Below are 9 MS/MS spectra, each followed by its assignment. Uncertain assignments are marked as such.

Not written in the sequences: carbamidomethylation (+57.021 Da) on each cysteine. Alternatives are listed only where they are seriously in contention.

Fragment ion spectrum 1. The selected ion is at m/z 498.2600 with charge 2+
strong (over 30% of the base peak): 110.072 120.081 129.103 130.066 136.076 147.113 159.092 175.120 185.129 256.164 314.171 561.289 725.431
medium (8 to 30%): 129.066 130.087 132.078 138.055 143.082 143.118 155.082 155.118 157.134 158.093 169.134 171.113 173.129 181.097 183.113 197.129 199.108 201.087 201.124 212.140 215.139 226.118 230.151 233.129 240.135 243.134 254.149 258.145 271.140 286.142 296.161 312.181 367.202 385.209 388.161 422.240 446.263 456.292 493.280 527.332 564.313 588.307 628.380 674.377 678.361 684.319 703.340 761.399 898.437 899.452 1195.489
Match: none found

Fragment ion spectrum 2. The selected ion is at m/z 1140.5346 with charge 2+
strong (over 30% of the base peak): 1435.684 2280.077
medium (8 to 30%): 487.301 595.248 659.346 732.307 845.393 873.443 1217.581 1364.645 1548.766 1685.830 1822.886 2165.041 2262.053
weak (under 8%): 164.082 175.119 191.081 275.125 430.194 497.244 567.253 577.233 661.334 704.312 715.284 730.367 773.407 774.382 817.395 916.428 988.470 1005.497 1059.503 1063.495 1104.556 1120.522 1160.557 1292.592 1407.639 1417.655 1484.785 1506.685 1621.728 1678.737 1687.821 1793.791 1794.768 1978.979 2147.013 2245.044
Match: no peptide assigned

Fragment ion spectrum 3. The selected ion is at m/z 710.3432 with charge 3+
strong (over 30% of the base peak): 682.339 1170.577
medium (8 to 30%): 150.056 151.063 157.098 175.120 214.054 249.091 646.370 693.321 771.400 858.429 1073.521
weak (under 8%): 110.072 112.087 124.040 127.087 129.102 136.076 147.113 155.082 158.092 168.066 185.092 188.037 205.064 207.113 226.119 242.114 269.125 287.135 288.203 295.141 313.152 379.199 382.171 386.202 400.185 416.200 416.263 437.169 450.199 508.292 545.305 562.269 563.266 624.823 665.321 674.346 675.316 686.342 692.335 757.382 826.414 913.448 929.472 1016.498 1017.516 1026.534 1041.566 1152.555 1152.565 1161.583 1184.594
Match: unassigned

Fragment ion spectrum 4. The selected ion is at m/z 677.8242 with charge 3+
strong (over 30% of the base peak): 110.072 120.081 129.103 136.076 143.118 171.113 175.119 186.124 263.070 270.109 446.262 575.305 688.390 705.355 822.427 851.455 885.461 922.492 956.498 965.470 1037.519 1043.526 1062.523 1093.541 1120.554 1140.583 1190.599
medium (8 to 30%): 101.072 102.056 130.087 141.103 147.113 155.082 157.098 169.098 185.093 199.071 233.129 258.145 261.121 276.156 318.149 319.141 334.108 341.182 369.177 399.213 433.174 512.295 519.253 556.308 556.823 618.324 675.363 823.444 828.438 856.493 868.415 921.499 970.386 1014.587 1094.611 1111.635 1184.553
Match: unassigned

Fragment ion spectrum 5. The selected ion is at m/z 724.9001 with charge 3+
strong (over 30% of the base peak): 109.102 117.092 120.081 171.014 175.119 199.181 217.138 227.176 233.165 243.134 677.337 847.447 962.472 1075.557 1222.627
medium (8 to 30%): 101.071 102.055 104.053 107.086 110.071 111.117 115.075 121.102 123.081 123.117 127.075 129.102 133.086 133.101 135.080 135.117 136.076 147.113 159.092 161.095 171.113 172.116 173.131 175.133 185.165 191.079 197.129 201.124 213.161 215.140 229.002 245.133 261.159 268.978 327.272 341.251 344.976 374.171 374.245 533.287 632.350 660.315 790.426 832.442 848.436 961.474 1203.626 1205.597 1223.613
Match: not identified

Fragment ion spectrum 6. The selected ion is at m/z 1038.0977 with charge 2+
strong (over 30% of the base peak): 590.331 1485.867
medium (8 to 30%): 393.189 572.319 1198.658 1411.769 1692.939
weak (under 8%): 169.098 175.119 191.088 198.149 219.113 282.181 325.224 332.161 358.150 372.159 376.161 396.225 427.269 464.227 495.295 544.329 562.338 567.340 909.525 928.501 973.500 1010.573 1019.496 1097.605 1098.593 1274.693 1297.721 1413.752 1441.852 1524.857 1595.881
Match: no confident match

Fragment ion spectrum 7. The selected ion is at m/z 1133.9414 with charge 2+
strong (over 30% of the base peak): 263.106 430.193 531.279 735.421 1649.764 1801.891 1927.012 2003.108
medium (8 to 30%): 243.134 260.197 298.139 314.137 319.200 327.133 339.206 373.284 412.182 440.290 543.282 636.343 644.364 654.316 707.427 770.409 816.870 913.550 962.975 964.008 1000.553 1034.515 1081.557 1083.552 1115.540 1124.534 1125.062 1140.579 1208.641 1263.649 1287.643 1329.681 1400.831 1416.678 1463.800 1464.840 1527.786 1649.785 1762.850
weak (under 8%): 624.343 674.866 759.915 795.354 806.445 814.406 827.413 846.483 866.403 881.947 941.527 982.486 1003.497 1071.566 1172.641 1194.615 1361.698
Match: no peptide assigned

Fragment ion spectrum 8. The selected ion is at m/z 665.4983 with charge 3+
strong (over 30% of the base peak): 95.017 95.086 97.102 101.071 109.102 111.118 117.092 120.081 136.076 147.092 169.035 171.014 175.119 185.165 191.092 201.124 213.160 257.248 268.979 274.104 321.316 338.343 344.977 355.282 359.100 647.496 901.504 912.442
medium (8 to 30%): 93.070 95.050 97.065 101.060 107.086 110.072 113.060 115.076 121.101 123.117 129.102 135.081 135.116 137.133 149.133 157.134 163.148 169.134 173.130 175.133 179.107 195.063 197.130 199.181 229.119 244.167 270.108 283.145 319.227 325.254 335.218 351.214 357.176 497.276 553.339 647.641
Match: unknown

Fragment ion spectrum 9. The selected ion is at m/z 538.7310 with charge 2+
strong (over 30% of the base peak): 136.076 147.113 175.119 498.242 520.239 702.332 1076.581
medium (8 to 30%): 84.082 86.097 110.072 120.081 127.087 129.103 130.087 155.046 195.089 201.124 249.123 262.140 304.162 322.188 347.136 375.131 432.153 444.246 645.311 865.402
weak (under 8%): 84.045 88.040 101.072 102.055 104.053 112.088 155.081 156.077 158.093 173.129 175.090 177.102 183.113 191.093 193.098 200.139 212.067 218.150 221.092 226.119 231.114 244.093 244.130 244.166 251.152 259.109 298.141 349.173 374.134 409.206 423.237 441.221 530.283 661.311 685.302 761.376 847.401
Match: no confident match

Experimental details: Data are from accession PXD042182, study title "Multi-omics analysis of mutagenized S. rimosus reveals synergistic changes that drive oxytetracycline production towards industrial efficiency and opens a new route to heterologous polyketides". Source organism: Streptomyces rimosus subsp. rimosus. The protease used was trypsin. MS/MS acquired on Q Exactive HF. Processing: isotope clusters collapsed and converted to charge 1; other peaks left as measured.